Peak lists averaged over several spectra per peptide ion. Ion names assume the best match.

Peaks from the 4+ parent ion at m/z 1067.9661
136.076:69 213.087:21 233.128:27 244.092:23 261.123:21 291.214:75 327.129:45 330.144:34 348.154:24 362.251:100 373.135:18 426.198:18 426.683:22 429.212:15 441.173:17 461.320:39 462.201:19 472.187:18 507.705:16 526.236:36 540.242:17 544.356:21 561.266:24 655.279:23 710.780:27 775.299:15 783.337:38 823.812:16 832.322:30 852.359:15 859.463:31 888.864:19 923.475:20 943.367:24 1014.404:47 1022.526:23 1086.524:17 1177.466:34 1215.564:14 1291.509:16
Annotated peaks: 291.214 = y(1), 362.251 = y(2), 461.320 = y(3), 1086.524 = y(8), 1215.564 = y(9), 526.236 = b(3), 655.279 = b(4), 783.337 = b(5), 943.367 = b(6), 472.187 = b(6)++, 1014.404 = b(7), 507.705 = b(7)++, 1177.466 = b(8), 1291.509 = b(9), 710.780 = b(10)++, 775.299 = b(11)++, 832.322 = b(12)++, 888.864 = b(13)++, 544.356 = y(4)-CH4SO, 859.463 = y(7)-CH4SO, 1022.526 = y(8)-CH4SO, 823.812 = b(12)-NH3++, 213.087 = int PD, 233.128 = int PY-CO, 244.092 = int NE, 261.123 = int PY, 327.129 = int NPD, 330.144 = int PYS-H2O, 348.154 = int PYS, 373.135 = int DEQ, 426.198 = int VNPD, 441.173 = int NPDN, 561.266 = int PYSVN, 136.076 = imm(Y)
Putative IDs:
- [iTRAQ4plex]-HEDEQC[Carbamidomethyl]AYNEENIYEPYSVNPDNVEYGEEM[Oxidation]VAK[iTRAQ4plex]	0.99
Molecular formula: C177[13C]6H266N44[15N]2O68S2 | Intensity explained: 90% | Cleavages seen: 16 of 32

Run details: Sample organism: Plasmodium falciparum. Acquired with HCD fragmentation.